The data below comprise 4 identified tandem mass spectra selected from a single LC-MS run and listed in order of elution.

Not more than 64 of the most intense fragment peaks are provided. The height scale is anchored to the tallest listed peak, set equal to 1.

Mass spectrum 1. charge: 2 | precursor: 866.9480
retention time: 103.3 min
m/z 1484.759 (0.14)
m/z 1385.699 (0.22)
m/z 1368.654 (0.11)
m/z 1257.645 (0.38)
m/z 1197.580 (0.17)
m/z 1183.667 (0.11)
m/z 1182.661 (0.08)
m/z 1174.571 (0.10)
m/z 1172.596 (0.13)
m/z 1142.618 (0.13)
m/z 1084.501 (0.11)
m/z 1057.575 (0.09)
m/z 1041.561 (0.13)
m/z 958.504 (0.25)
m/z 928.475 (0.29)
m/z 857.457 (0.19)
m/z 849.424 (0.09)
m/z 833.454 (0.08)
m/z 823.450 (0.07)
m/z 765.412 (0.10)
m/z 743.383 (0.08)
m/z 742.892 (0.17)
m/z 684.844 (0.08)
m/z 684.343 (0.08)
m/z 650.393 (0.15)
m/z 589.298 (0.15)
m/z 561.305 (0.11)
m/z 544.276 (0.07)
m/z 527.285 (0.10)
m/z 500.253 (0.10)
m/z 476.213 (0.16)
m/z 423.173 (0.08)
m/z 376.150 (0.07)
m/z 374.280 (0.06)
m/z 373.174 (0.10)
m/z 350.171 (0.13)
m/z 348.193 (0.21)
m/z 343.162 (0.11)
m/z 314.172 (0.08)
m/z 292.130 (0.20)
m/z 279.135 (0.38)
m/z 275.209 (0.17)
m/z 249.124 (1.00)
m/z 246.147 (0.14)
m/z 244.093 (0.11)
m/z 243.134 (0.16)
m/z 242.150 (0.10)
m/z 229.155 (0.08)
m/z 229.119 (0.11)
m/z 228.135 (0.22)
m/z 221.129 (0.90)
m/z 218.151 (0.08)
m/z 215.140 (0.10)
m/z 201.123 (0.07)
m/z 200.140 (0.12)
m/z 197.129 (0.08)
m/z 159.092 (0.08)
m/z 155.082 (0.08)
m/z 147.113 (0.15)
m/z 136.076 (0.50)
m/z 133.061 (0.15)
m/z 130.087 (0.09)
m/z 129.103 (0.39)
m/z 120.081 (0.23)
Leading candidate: TFVQDTIYDEFVKK [secure]
Chemical formula: C81H121N17O25; Order taken from the database: T1-F2, E10-F11
Fragment annotation:
m/z 1484.759 (0.14) y12
m/z 1385.699 (0.22) y11
m/z 1368.654 (0.11) y11-NH3
m/z 1257.645 (0.38) y10
m/z 1197.580 (0.17) unknown
m/z 1183.667 (0.11) unknown
m/z 1182.661 (0.08) unknown
m/z 1174.571 (0.10) unknown
m/z 1172.596 (0.13) unknown
m/z 1142.618 (0.13) y9
m/z 1084.501 (0.11) unknown
m/z 1057.575 (0.09) unknown
m/z 1041.561 (0.13) y8
m/z 958.504 (0.25) unknown
m/z 928.475 (0.29) y7
m/z 857.457 (0.19) unknown
m/z 849.424 (0.09) unknown
m/z 833.454 (0.08) unknown
m/z 823.450 (0.07) unknown
m/z 765.412 (0.10) y6
m/z 743.383 (0.08) unknown
m/z 742.892 (0.17) y12²⁺
m/z 684.844 (0.08) y11-NH3²⁺
m/z 684.343 (0.08) y11-H2O²⁺
m/z 650.393 (0.15) y5
m/z 589.298 (0.15) unknown
m/z 561.305 (0.11) unknown
m/z 544.276 (0.07) unknown
m/z 527.285 (0.10) unknown
m/z 500.253 (0.10) unknown
m/z 476.213 (0.16) unknown
m/z 423.173 (0.08) unknown
m/z 376.150 (0.07) unknown
m/z 374.280 (0.06) y3
m/z 373.174 (0.10) unknown
m/z 350.171 (0.13) unknown
m/z 348.193 (0.21) b3
m/z 343.162 (0.11) internal VQD
m/z 314.172 (0.08) unknown
m/z 292.130 (0.20) unknown
m/z 279.135 (0.38) unknown
m/z 275.209 (0.17) y2
m/z 249.124 (1.00) b2
m/z 246.147 (0.14) unknown
m/z 244.093 (0.11) internal QD
m/z 243.134 (0.16) unknown
m/z 242.150 (0.10) unknown
m/z 229.155 (0.08) unknown
m/z 229.119 (0.11) unknown
m/z 228.135 (0.22) internal VQ
m/z 221.129 (0.90) a2
m/z 218.151 (0.08) unknown
m/z 215.140 (0.10) internal TI
m/z 201.123 (0.07) unknown
m/z 200.140 (0.12) internal VQ-CO
m/z 197.129 (0.08) internal TI-H2O
m/z 159.092 (0.08) unknown
m/z 155.082 (0.08) unknown
m/z 147.113 (0.15) y1
m/z 136.076 (0.50) Imm-Y
m/z 133.061 (0.15) unknown
m/z 130.087 (0.09) y1-NH3
m/z 129.103 (0.39) y1-H2O
m/z 120.081 (0.23) Imm-F

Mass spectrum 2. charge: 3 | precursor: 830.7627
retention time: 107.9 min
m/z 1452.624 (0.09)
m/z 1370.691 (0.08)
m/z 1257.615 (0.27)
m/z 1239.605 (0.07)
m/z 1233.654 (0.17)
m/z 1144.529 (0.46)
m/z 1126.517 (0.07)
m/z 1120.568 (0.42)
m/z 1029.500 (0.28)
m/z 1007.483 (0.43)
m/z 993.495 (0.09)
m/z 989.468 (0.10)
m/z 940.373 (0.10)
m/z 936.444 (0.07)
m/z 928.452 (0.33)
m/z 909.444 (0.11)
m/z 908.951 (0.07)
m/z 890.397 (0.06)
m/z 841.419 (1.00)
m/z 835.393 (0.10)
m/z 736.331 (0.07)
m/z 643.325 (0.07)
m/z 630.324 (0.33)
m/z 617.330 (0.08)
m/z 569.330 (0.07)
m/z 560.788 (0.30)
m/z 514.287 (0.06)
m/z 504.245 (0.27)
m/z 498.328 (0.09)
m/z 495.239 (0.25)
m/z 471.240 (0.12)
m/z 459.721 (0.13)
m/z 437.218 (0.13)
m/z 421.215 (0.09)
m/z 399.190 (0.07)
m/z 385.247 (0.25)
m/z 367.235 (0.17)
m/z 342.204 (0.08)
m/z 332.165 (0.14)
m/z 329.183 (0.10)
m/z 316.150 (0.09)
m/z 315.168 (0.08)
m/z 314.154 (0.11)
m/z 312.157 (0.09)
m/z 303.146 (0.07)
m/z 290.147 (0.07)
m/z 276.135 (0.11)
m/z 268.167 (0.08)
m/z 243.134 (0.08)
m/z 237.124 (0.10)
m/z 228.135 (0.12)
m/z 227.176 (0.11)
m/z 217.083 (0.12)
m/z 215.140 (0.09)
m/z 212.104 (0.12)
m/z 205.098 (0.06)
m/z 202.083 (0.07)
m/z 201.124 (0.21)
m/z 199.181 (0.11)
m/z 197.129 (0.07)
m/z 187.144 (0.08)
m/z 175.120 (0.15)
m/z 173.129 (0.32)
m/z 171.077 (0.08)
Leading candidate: IAHDPSDVTAIILDTSPNPGSVDR [secure]
Chemical formula: C106H172N30O39; Taxon: Nematostella vectensis; Order taken from the database: I1-D4, P5-D7, P17-N18, P19-V22
Fragment annotation:
m/z 1452.624 (0.09) unknown
m/z 1370.691 (0.08) y13
m/z 1257.615 (0.27) y12
m/z 1239.605 (0.07) y12-H2O
m/z 1233.654 (0.17) b12
m/z 1144.529 (0.46) y11
m/z 1126.517 (0.07) y11-H2O
m/z 1120.568 (0.42) b11
m/z 1029.500 (0.28) y10
m/z 1007.483 (0.43) b10
m/z 993.495 (0.09) unknown
m/z 989.468 (0.10) b10-H2O
m/z 940.373 (0.10) unknown
m/z 936.444 (0.07) b9
m/z 928.452 (0.33) y9
m/z 909.444 (0.11) unknown
m/z 908.951 (0.07) unknown
m/z 890.397 (0.06) unknown
m/z 841.419 (1.00) y8
m/z 835.393 (0.10) b8
m/z 736.331 (0.07) b7
m/z 643.325 (0.07) unknown
m/z 630.324 (0.33) y6
m/z 617.330 (0.08) b12²⁺
m/z 569.330 (0.07) unknown
m/z 560.788 (0.30) b11²⁺
m/z 514.287 (0.06) unknown
m/z 504.245 (0.27) b10²⁺
m/z 498.328 (0.09) unknown
m/z 495.239 (0.25) b10-H2O²⁺
m/z 471.240 (0.12) unknown
m/z 459.721 (0.13) b9-H2O²⁺
m/z 437.218 (0.13) b4
m/z 421.215 (0.09) y8²⁺
m/z 399.190 (0.07) internal PSDV
m/z 385.247 (0.25) internal VTAI
m/z 367.235 (0.17) unknown
m/z 342.204 (0.08) internal ILD
m/z 332.165 (0.14) unknown
m/z 329.183 (0.10) unknown
m/z 316.150 (0.09) internal DVT
m/z 315.168 (0.08) unknown
m/z 314.154 (0.11) unknown
m/z 312.157 (0.09) unknown
m/z 303.146 (0.07) unknown
m/z 290.147 (0.07) y2
m/z 276.135 (0.11) unknown
m/z 268.167 (0.08) unknown
m/z 243.134 (0.08) unknown
m/z 237.124 (0.10) unknown
m/z 228.135 (0.12) unknown
m/z 227.176 (0.11) internal II
m/z 217.083 (0.12) internal DT
m/z 215.140 (0.09) unknown
m/z 212.104 (0.12) internal PN
m/z 205.098 (0.06) unknown
m/z 202.083 (0.07) unknown
m/z 201.124 (0.21) internal VT
m/z 199.181 (0.11) internal II-CO
m/z 197.129 (0.07) unknown
m/z 187.144 (0.08) unknown
m/z 175.120 (0.15) y1
m/z 173.129 (0.32) internal VT-CO
m/z 171.077 (0.08) unknown

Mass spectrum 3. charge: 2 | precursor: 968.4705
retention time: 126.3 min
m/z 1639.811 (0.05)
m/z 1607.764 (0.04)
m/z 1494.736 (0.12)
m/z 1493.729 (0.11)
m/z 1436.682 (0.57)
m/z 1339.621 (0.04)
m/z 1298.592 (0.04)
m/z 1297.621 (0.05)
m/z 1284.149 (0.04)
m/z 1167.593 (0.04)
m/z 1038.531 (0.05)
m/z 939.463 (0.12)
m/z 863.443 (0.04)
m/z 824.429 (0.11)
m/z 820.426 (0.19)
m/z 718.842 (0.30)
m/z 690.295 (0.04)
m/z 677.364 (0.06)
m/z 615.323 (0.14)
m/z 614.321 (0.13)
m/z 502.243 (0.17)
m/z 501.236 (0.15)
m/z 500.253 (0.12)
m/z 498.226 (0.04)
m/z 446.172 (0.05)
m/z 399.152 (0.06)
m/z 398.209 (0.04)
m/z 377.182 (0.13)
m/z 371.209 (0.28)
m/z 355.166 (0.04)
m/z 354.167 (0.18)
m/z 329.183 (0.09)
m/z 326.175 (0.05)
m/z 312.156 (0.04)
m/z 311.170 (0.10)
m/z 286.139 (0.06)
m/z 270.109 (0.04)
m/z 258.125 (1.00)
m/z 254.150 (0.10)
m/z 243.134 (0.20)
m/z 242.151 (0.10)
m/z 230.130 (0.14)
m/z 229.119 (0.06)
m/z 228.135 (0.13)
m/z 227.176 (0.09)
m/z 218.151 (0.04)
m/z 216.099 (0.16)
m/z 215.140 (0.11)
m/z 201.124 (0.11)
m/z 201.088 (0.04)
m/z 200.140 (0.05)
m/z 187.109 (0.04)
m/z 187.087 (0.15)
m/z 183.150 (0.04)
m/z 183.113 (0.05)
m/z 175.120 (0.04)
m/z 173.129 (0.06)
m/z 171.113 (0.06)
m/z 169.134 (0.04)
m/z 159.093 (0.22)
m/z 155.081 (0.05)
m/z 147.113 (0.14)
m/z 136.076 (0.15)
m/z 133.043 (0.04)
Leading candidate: AWLEPGDEVDFSMAGLAK [secure]
Chemical formula: C87H130N20O28S; Taxon: Nematostella vectensis; Order taken from the database: A1-W2, G6-E8, S12-L16
Fragment annotation:
m/z 1639.811 (0.05) unknown
m/z 1607.764 (0.04) unknown
m/z 1494.736 (0.12) unknown
m/z 1493.729 (0.11) unknown
m/z 1436.682 (0.57) y14
m/z 1339.621 (0.04) y13
m/z 1298.592 (0.04) unknown
m/z 1297.621 (0.05) unknown
m/z 1284.149 (0.04) unknown
m/z 1167.593 (0.04) unknown
m/z 1038.531 (0.05) y10
m/z 939.463 (0.12) y9
m/z 863.443 (0.04) unknown
m/z 824.429 (0.11) y8
m/z 820.426 (0.19) unknown
m/z 718.842 (0.30) y14²⁺
m/z 690.295 (0.04) unknown
m/z 677.364 (0.06) y7
m/z 615.323 (0.14) unknown
m/z 614.321 (0.13) unknown
m/z 502.243 (0.17) unknown
m/z 501.236 (0.15) unknown
m/z 500.253 (0.12) b4
m/z 498.226 (0.04) unknown
m/z 446.172 (0.05) unknown
m/z 399.152 (0.06) internal EPGD
m/z 398.209 (0.04) unknown
m/z 377.182 (0.13) unknown
m/z 371.209 (0.28) b3
m/z 355.166 (0.04) unknown
m/z 354.167 (0.18) unknown
m/z 329.183 (0.09) unknown
m/z 326.175 (0.05) unknown
m/z 312.156 (0.04) unknown
m/z 311.170 (0.10) unknown
m/z 286.139 (0.06) unknown
m/z 270.109 (0.04) internal PGD
m/z 258.125 (1.00) b2
m/z 254.150 (0.10) unknown
m/z 243.134 (0.20) internal LE
m/z 242.151 (0.10) internal AGL
m/z 230.130 (0.14) a2
m/z 229.119 (0.06) internal EV
m/z 228.135 (0.13) unknown
m/z 227.176 (0.09) unknown
m/z 218.151 (0.04) y2
m/z 216.099 (0.16) unknown
m/z 215.140 (0.11) internal LE-CO
m/z 201.124 (0.11) y2-NH3
m/z 201.088 (0.04) unknown
m/z 200.140 (0.05) y2-H2O
m/z 187.109 (0.04) unknown
m/z 187.087 (0.15) unknown
m/z 183.150 (0.04) unknown
m/z 183.113 (0.05) unknown
m/z 175.120 (0.04) unknown
m/z 173.129 (0.06) unknown
m/z 171.113 (0.06) internal GL
m/z 169.134 (0.04) unknown
m/z 159.093 (0.22) Imm-W
m/z 155.081 (0.05) internal PG
m/z 147.113 (0.14) y1
m/z 136.076 (0.15) unknown
m/z 133.043 (0.04) unknown

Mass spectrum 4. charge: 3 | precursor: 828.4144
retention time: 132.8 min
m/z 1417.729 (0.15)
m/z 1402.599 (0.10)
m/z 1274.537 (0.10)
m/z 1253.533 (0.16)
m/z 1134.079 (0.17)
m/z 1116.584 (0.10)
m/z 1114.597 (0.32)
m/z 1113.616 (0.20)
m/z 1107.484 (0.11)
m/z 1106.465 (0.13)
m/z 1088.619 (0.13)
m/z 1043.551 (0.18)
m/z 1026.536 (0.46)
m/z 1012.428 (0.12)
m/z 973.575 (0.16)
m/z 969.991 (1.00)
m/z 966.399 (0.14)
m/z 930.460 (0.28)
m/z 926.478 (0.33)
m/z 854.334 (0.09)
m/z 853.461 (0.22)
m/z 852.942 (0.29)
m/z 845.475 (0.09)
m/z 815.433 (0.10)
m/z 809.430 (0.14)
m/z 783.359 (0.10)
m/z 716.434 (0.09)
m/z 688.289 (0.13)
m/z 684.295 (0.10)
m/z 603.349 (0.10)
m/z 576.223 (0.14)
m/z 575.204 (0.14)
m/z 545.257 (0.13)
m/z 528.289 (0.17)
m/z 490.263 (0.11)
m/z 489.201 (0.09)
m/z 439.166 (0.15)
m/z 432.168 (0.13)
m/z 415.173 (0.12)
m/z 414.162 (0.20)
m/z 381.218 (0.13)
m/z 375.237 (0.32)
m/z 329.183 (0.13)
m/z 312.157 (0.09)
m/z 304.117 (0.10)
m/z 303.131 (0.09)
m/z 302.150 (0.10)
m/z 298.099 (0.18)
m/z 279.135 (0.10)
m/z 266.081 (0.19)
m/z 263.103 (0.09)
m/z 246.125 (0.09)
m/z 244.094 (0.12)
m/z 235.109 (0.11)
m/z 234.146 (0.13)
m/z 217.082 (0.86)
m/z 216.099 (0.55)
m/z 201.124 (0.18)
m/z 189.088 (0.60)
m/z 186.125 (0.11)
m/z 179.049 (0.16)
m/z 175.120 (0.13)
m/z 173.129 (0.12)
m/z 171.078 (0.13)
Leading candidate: SESQLSFSSLDDVDKELLDSIR [secure]
Chemical formula: C105H171N27O42; Taxon: Nematostella vectensis; Order taken from the database: S1-E2, S9-L10, D11-V13, S20-I21
Fragment annotation:
m/z 1417.729 (0.15) y12
m/z 1402.599 (0.10) unknown
m/z 1274.537 (0.10) unknown
m/z 1253.533 (0.16) unknown
m/z 1134.079 (0.17) y20²⁺
m/z 1116.584 (0.10) unknown
m/z 1114.597 (0.32) unknown
m/z 1113.616 (0.20) unknown
m/z 1107.484 (0.11) unknown
m/z 1106.465 (0.13) unknown
m/z 1088.619 (0.13) y9
m/z 1043.551 (0.18) unknown
m/z 1026.536 (0.46) y18²⁺
m/z 1012.428 (0.12) unknown
m/z 973.575 (0.16) y8
m/z 969.991 (1.00) y17²⁺
m/z 966.399 (0.14) unknown
m/z 930.460 (0.28) unknown
m/z 926.478 (0.33) y16²⁺
m/z 854.334 (0.09) unknown
m/z 853.461 (0.22) unknown
m/z 852.942 (0.29) y15²⁺
m/z 845.475 (0.09) y7
m/z 815.433 (0.10) unknown
m/z 809.430 (0.14) y14²⁺
m/z 783.359 (0.10) unknown
m/z 716.434 (0.09) y6
m/z 688.289 (0.13) unknown
m/z 684.295 (0.10) unknown
m/z 603.349 (0.10) y5
m/z 576.223 (0.14) unknown
m/z 575.204 (0.14) unknown
m/z 545.257 (0.13) b5
m/z 528.289 (0.17) unknown
m/z 490.263 (0.11) y4
m/z 489.201 (0.09) unknown
m/z 439.166 (0.15) unknown
m/z 432.168 (0.13) b4
m/z 415.173 (0.12) unknown
m/z 414.162 (0.20) b4-H2O
m/z 381.218 (0.13) unknown
m/z 375.237 (0.32) y3
m/z 329.183 (0.13) internal SQL
m/z 312.157 (0.09) unknown
m/z 304.117 (0.10) b3
m/z 303.131 (0.09) unknown
m/z 302.150 (0.10) unknown
m/z 298.099 (0.18) unknown
m/z 279.135 (0.10) unknown
m/z 266.081 (0.19) unknown
m/z 263.103 (0.09) unknown
m/z 246.125 (0.09) unknown
m/z 244.094 (0.12) unknown
m/z 235.109 (0.11) internal SF
m/z 234.146 (0.13) unknown
m/z 217.082 (0.86) b2
m/z 216.099 (0.55) internal SQ
m/z 201.124 (0.18) internal LS
m/z 189.088 (0.60) a2
m/z 186.125 (0.11) unknown
m/z 179.049 (0.16) unknown
m/z 175.120 (0.13) y1
m/z 173.129 (0.12) internal LS-CO
m/z 171.078 (0.13) unknown
Probably mixed in: STGKPFEDDEFLAIDSSIFFSK, 3+, precursor 827.41. Ions: y2 = 234.146, y3 = 381.218, y7 = 815.433, y8 = 930.460, y9 = 1043.551, b10 = 1106.465, b11 = 1253.533

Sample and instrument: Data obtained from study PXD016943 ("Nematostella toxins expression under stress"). Source species: Nematostella vectensis. Three female polyps per tube frozen in liquid nitrogen, lysed in 8 M urea/400 mM ammonium bicarbonate, centrifuged, BCA assay; 10 µg protein analysed by LC-MS/MS on Q Exactive Plus, label-free quantification, technical triplicates. Sample conditions: material: whole polyps (3 females pooled); strain: North Carolina population; treatment: control (20 °C, normal conditions). The protease used was trypsin. Fragmentation used: HCD.